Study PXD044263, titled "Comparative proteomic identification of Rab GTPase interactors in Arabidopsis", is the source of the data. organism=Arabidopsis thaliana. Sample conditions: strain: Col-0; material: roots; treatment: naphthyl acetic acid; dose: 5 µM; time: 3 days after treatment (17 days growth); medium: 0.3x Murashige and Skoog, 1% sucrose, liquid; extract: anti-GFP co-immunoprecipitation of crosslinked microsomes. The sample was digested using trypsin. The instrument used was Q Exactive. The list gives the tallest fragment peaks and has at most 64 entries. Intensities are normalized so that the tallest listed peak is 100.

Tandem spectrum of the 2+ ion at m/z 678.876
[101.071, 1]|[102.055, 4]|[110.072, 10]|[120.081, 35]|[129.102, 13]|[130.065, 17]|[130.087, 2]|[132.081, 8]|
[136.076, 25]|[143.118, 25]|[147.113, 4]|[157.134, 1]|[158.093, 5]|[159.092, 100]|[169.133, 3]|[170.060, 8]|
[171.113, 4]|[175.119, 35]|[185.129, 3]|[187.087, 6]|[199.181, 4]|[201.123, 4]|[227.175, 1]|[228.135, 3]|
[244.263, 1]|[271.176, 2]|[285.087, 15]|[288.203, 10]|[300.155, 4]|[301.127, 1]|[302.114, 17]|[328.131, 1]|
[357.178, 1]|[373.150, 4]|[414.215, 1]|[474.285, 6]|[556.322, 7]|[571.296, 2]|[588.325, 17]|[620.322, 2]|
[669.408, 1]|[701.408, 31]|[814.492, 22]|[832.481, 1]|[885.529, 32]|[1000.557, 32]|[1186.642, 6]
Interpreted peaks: y1 (175.119), y2 (288.203), y3 (474.285), y4 (588.325), y5 (701.408), y6 (814.492), y7 (885.529), y8 (1000.557), y9 (1186.642), b2 (171.113), y1-NH3 (158.093), y2-NH3 (271.176), y4-NH3 (571.296), a2 (143.118), internal-AL-CO (157.134), internal-AL (185.129), internal-LL-CO (199.181), internal-LL (227.175), internal-LN (228.135), internal-DAL (300.155), internal-NW (301.127), internal-WD (302.114), internal-WDA (373.150), internal-LNW (414.215), immonium W (159.092)
Possible sequences:
  GLWDALLNWLR - high, 99%
Mods: none | Explained intensity: 68% | Cleavages seen: 9 of 10 | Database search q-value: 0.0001 | Neutral mass: 1355.737 Da | Order taken from the database: G1-L2